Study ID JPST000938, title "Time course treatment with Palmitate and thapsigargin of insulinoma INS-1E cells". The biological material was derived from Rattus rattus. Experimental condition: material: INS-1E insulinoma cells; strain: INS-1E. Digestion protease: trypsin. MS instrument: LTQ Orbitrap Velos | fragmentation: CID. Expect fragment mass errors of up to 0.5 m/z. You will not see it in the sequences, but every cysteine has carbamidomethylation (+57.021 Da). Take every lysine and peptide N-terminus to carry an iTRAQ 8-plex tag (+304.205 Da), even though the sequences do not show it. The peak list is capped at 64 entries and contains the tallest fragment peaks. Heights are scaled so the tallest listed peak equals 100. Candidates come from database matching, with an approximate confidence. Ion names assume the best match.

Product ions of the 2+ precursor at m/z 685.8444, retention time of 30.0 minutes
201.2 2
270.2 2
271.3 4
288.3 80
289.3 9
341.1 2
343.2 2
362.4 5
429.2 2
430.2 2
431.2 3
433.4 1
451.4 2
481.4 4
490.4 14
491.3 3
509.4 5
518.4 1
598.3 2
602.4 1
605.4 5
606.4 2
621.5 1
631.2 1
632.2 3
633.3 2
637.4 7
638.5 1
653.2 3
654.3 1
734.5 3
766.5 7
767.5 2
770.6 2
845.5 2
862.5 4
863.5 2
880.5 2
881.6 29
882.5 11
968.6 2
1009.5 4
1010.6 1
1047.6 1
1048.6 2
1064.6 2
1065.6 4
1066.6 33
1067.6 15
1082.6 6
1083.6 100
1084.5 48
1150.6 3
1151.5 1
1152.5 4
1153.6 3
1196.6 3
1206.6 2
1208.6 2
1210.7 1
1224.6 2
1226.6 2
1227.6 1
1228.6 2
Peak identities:
- y2 +IR, 288.3
- y4 +SD, 490.4
- y5 +D, 605.4
- y6 +E, 734.5
- y7 +Q, 862.5
- y8 +F, 1009.5
- b1 +G, 362.4
- b2 +F, 509.4
- b3 +Q, 637.4
- b4 +E, 766.5
- b5 +D, 881.6
- b7 +SD, 1083.6
- b8 +I, 1196.6
- y2-NH3, 271.3
- b7-H2O, 1065.6
- b7-NH3, 1066.6
- a2, 481.4
- y5 iso1, 606.4
- b3 iso1, 638.5
- b4 iso1, 767.5
- b5 iso1, 882.5
- y8 iso1, 1010.6
- b7-NH3 iso1, 1067.6
- b7 iso1, 1084.5
Proposed peptide: GFQEDSDIR (0.99)
Modified residues: only the fixed ones
Molecular formula: C51[13C]7H91N16[15N]O21
Theoretical neutral mass: 1369.6781 Da
Precursor error: -2.8 ppm
Explained intensity: 81%
Bonds covered: 7 of 8
Measured neutral mass: 1369.674 Da
Order taken from the database: S6-D7